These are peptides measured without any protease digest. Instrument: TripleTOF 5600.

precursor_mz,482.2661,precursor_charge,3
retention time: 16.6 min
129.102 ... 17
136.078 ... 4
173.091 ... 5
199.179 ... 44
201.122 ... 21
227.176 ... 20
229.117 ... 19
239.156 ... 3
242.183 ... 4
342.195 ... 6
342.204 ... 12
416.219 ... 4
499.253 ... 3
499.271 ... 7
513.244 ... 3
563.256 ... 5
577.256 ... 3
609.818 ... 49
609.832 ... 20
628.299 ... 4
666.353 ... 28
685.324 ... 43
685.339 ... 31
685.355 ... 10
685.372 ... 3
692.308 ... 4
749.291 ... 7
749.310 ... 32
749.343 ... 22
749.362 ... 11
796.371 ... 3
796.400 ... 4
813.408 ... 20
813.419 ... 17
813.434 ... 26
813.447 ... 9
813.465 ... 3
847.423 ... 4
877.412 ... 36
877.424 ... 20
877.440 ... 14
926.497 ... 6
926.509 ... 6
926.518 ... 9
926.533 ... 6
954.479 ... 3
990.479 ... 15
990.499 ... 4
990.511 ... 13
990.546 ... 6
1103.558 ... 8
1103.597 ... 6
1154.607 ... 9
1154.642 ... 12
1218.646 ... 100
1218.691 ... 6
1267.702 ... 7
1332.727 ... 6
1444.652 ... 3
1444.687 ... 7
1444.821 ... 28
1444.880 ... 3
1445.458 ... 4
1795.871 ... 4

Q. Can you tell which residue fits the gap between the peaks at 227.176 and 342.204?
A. Difference 115.028, in line with aspartate (D) (residue mass 115.027).

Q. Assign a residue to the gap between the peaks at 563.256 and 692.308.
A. The residue mass of glutamate (E) is 129.043, which matches the gap of 129.052.

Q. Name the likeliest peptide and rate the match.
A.
  ILDIIKGEM(ox)SRPG - very strong

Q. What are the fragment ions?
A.
173.091	y_2
199.179	a_2
227.176	b_2
342.204	b_3
416.219	y_4
563.256	y_5
609.818	y_11^2
628.299	y_6-CH4SO
666.353	y_12^2
685.324	y_7-CH4SO
685.372	b_12^2
692.308	y_6
749.310	y_7
813.419	y_8-CH4SO
877.424	y_8
926.509	y_9-CH4SO
990.499	y_9
1103.597	y_10
1154.607	y_11-CH4SO
1218.646	y_11
1267.702	y_12-CH4SO